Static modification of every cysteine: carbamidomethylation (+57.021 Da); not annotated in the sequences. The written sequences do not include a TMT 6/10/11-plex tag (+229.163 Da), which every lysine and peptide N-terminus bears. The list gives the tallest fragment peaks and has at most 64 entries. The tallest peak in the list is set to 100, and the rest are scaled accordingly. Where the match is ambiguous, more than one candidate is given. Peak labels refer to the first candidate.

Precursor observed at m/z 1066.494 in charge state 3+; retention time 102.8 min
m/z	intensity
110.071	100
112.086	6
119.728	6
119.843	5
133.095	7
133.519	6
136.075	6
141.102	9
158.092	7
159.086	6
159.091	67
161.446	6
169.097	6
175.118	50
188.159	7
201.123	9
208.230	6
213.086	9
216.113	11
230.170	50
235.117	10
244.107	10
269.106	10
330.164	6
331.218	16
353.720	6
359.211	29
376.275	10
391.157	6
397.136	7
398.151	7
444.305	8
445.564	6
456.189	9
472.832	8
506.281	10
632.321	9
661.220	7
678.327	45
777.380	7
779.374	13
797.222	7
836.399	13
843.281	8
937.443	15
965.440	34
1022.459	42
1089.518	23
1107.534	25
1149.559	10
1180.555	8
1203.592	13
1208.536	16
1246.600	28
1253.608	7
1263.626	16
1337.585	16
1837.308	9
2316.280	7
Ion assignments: y1 (175.118); y2 (331.218); y3 (444.305); y10 (1263.626); y10++ (632.321); b1 (359.211); b2 (506.281); b4 (678.327); b5 (779.374); b6 (836.399); b7 (965.440); b8 (1022.459); b9 (1208.536); b10 (1337.585); y1-NH3 (158.092); y9-NH3 (1149.559); y10-NH3 (1246.600); a7 (937.443); PA-CO internal (141.102); PA internal (169.097); TV internal (201.123); GW-CO internal (216.113); HP internal (235.117); GW internal (244.107); MH internal (269.106); ETV internal (330.164); EMH internal (398.151); imm. H (110.071); imm. R-NH3 (112.086); imm. Y (136.075); imm. W (159.091); cleaved tag (230.170)
Likeliest peptide: EFGDTGEGWETVEMHPAYTEEELRR
ID confidence: 99%
Alternatives: nothing close
Mods: only the fixed ones
Formula: C136[13C]4H206N35[15N]O48S
Calculated monoisotopic mass: 3196.4610 Da
Bond coverage: 13 of 24
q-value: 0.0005
Protein: Nucleobindin-1 (NUCB1, Q02818)
Observed mass: 3196.460 Da

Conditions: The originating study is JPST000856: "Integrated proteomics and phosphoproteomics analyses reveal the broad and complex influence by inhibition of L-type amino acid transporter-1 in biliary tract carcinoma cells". Sample organism: Homo sapiens. The peptides result from digestion with trypsin. Spectra from Q Exactive.